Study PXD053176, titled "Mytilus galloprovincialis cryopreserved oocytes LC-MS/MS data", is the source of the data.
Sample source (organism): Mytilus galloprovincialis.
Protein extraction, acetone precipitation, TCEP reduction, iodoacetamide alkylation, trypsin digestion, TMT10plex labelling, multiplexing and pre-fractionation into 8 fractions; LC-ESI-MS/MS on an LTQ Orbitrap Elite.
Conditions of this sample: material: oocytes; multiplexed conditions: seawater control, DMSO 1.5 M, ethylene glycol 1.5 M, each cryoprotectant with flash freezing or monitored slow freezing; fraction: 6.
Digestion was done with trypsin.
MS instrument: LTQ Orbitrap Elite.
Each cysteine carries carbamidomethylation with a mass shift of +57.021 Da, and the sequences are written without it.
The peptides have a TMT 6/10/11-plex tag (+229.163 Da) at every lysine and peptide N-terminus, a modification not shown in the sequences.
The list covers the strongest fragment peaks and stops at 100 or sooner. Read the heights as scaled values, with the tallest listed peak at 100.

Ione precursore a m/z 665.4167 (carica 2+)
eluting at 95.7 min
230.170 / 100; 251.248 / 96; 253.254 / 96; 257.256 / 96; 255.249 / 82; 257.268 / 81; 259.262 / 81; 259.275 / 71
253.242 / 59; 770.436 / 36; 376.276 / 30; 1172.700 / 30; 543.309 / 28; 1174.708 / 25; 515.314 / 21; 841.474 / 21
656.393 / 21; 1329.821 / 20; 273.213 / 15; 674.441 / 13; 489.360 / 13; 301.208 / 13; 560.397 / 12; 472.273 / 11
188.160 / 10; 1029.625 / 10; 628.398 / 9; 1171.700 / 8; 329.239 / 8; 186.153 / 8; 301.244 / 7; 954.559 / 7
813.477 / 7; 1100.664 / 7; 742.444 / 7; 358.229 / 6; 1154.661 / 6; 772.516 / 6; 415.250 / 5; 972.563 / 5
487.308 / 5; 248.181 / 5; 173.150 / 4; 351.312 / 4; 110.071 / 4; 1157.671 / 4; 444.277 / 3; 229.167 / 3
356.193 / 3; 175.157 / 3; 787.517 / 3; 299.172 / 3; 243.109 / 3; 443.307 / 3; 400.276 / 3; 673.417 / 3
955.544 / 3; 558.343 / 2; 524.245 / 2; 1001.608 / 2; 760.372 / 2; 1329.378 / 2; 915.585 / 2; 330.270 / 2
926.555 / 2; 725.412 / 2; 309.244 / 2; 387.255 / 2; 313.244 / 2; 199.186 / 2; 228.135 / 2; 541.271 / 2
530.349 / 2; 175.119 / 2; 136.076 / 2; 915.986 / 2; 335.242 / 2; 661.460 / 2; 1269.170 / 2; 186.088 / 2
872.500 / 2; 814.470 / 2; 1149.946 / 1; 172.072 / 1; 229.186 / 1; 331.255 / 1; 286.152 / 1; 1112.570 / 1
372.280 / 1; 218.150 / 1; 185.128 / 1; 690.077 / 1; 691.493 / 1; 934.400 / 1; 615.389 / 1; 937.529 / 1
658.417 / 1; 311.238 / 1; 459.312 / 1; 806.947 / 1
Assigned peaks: 172.072 int. GGG | 186.088 int. GGA | 230.170 intact tag | 243.109 int. GGGA | 273.213 a1 | 299.172 int. ALN | 301.208 b1 | 356.193 int. GALN | 358.229 b2 | 376.276 y1 | 387.255 a3 | 415.250 b3 | 444.277 a4 | 472.273 b4 | 489.360 y2 | 515.314 y9++ | 543.309 b5 | 560.397 y3 | 628.398 a6 | 656.393 b6 | 674.441 y4 | 742.444 a7 | 770.436 b7 | 787.517 y5 | 813.477 a8 | 841.474 b8 | 915.585 y7 | 937.529 b9-NH3 | 954.559 b9 | 1029.625 y9 | 1329.821 p
Sequence: AGGGALNALK - 99%
PTMs: only the fixed ones; Chemical formula: C53[13C]8H106N14[15N]2O16; Error: +0.5 ppm; Backbone bonds with an ion: 9 of 9; Protein: Tropomyosin (MGAL_10B038529, A0A8B6F9E9); Position in protein: 5-14; Precursor neutral mass: 1328.819 Da